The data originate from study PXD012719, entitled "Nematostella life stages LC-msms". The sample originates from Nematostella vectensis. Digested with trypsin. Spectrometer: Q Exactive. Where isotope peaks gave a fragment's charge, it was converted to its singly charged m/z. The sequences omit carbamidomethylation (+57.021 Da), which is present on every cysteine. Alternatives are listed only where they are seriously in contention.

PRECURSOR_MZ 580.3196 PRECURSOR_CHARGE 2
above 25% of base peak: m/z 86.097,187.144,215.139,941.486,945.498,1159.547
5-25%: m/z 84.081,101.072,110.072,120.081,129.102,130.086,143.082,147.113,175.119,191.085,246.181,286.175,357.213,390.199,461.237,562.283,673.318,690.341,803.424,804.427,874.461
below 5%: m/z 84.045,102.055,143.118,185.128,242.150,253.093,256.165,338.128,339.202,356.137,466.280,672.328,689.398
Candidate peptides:
1. TLAAIQTANEK [0.99]
Calculated mass: 1158.6245 Da; Bonds covered: 8 of 10; Protein match: BRO1 domain-containing protein (NEMVEDRAFT_v1g181204, A7RRP2); Protein's organism: Nematostella vectensis
Explained peaks: 84.05: E-H2O immonium, 84.08: K-NH3 immonium, 86.10: L/I immonium, 101.07: Q immonium, 102.06: E immonium, 129.10: y1-H2O+, 130.09: y1-NH3+, 143.08: int(AA), 147.11: y1+, 185.13: int(LA), 187.14: a2+, 215.14: b2+, 242.15: int(IQ), 256.17: int(LAA), 286.18: b3+, 339.20: b4-H2O+, 357.21: b4+, 390.20: y3+, 461.24: y4+, 562.28: y5+, 672.33: y6-H2O+, 673.32: y6-NH3+, 690.34: y6+, 803.42: y7+, 874.46: y8+, 945.50: y9+